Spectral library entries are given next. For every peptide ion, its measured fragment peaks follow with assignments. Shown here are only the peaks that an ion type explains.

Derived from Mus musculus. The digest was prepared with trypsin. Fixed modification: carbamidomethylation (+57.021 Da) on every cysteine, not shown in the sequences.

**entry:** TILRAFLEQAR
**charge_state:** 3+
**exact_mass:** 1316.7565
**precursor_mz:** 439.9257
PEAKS
101.071 [7.2] immonium Q
102.055 [2.0] immonium E
120.081 [8.8] immonium F
158.092 [2.6] y1-NH3
175.119 [12.1] y1
187.144 [60.4] a2
199.180 [5.4] int. IL-CO
215.139 [6.2] b2
227.176 [1.6] int. IL
229.130 [2.2] y2-NH3
246.156 [3.0] y2
270.192 [1.8] int. LR
357.187 [2.3] y3-NH3
374.214 [10.5] y3
484.325 [1.5] b4
485.248 [2.0] y4-H2O
487.263 [1.6] y8-NH3++
488.298 [1.5] int. LRAF
495.777 [4.9] y8++
503.257 [13.5] y4
543.315 [4.0] y9-H2O++
543.808 [4.8] y9-NH3++
552.319 [100.0] y9++
555.362 [2.2] b5
608.861 [16.6] y10++
616.340 [6.2] y5
674.434 [2.7] a6
702.431 [8.3] b6
763.410 [2.6] y6
787.518 [1.7] a7
815.511 [1.7] b7
834.445 [8.2] y7
973.518 [1.6] y8-NH3
$$$$
Est. probability: 99%

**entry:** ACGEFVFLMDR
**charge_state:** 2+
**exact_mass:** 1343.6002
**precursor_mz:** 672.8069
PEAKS
102.055 [12.2] immonium E
120.081 [77.8] immonium F
175.119 [72.4] y1
204.080 [22.8] a2
232.075 [37.0] b2
289.096 [13.3] b3
347.100 [20.7] int. CGE
421.182 [14.1] y3
534.269 [21.5] y4
681.341 [66.3] y5
780.410 [48.3] y6
927.473 [58.1] y7
1056.517 [12.1] y8
1113.538 [100.0] y9
$$$$
Est. probability: 99%

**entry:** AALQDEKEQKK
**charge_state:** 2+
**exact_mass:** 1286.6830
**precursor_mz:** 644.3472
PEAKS
115.087 [41.5] a2
129.102 [100.0] y1-H2O
130.086 [33.0] y1-NH3
143.082 [61.6] b2
147.113 [61.3] y1
242.150 [37.5] int. LQ
256.165 [39.9] b3
275.206 [30.5] y2
357.179 [26.8] int. LQD
403.267 [27.3] y3
507.764 [28.7] y8-H2O++
516.771 [45.9] y8++
573.311 [81.7] y9++
608.829 [69.6] y10++
635.340 [41.2] precursor-H2O++
635.831 [29.8] precursor-NH3++
789.450 [39.1] y6
887.444 [24.3] y7-NH3
1015.504 [52.5] y8-NH3
1032.533 [53.2] y8
1145.613 [26.9] y9
$$$$
Est. probability: 99%